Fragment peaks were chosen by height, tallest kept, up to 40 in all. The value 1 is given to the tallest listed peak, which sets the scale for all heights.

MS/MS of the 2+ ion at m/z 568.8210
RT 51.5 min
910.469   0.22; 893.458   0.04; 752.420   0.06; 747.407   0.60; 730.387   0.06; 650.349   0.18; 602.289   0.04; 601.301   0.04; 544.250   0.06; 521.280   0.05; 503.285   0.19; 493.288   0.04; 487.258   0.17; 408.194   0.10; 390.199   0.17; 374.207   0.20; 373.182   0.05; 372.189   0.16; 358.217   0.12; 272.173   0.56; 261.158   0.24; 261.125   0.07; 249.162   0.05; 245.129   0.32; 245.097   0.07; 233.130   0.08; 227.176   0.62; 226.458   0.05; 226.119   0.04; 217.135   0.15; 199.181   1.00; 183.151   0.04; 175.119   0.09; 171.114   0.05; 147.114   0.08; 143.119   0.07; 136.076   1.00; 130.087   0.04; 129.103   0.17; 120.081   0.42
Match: LLYPFIENK
Confidence in the match: 99%
Molecular formula: C56H85N11O14; Theoretical neutral mass: 1135.6277 Da; Intensity explained: 83%; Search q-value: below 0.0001; Order not fixed by the main ion series: none
Fragment annotation: {"immonium F": 120.081, "y1-H2O": 129.103, "y1-NH3": 130.087, "immonium Y": 136.076, "y1": 147.114, "a2": 199.181, "int(PF-CO)": 217.135, "b2": 227.176, "int(YP-CO)": 233.130, "int(PF)": 245.129, "int(YP)": 261.125, "y2": 261.158, "int(PFI)": 358.217, "y3-H2O": 372.189, "y6++": 374.207, "y3": 390.199, "int(YPF)": 408.194, "int(PFIE)": 487.258, "y4": 503.285, "int(LYPF)": 521.280, "int(PFIEN)": 601.301, "y5": 650.349, "y6-NH3": 730.387, "y6": 747.407, "y7": 910.469}

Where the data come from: The digestion used trypsin. Fragmented by HCD.